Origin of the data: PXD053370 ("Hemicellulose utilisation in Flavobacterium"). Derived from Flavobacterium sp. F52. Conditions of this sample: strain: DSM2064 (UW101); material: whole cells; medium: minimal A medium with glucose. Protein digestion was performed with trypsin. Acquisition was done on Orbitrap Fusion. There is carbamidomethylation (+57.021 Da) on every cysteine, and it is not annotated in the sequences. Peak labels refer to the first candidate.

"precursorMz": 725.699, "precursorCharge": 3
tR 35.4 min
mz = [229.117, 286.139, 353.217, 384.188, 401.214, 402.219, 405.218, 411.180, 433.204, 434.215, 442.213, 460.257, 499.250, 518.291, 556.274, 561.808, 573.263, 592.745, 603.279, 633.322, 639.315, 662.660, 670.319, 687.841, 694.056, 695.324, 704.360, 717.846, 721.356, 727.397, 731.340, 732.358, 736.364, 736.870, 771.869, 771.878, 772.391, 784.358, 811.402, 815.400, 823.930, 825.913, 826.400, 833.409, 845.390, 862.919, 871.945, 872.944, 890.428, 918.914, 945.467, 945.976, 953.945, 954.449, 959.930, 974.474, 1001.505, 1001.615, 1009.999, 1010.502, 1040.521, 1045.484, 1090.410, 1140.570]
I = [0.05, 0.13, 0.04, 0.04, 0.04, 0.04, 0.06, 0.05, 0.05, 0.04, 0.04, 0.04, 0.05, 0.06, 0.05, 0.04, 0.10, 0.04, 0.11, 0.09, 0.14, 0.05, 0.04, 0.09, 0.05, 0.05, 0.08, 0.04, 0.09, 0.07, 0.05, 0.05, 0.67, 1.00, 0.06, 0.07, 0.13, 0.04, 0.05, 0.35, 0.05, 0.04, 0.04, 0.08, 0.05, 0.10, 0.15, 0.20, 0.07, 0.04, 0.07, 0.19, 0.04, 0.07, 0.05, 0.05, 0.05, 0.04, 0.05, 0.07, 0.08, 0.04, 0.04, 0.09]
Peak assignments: 401.214 = y3 +PER, 1140.570 = y9, 639.315 = y10++ +H, 687.841 = y11++ +P, 736.364 = y12++ +P, 771.878 = y13++ +A, 815.400 = y14++ +S, 871.945 = y15++ +L, 945.467 = y16++ +F, 1009.999 = y17++ +E, 286.139 = b3 +GVE, 433.204 = b4 +F, 633.322 = b6 +LS, 704.360 = b7 +A, 384.188 = y3-NH3, 736.870 = y12++ isotope, 1010.502 = y17++ isotope
Candidate: GVEFLSAPPHTYYQAIPER
Posterior probability: 99%
Modified residues: none | Calculated monoisotopic mass: 2174.0797 Da | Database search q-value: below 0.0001 | Residues the ladder does not order: G1-V2, T11-I16, P17-R19